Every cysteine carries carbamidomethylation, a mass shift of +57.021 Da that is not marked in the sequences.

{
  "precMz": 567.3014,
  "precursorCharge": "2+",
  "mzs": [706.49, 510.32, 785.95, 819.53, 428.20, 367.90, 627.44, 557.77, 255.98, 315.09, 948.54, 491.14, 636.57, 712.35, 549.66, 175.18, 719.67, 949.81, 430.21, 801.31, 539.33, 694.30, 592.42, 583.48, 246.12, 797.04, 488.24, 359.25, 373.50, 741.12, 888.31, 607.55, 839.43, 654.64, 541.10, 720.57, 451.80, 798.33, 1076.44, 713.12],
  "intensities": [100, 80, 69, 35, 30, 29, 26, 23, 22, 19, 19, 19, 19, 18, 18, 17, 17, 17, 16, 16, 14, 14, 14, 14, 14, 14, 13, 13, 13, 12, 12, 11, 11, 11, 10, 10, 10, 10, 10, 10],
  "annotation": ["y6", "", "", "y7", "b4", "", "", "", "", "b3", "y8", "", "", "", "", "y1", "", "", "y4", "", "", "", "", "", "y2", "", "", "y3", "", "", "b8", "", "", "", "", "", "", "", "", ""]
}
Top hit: ANEIFEAIAR
Estimated confidence: very high, 99%
Runners-up: none
Mods: none
Precursor error: +0.5 ppm
Bonds covered: 7 of 9
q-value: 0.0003
Source protein: Alpha-soluble NSF attachment protein (Os08g0282400, A3BRI5)
Protein's organism: Oryza sativa
Measured neutral mass: 1132.588 Da

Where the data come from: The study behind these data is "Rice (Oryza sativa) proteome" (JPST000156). Organism of origin: Oryza sativa. Sample conditions: material: undifferentiated cultured cells; extract: tryptic digest. Protein cleavage by trypsin. Mass spectrometer: LTQ Orbitrap. Fragment m/z values are accurate only to about 0.5.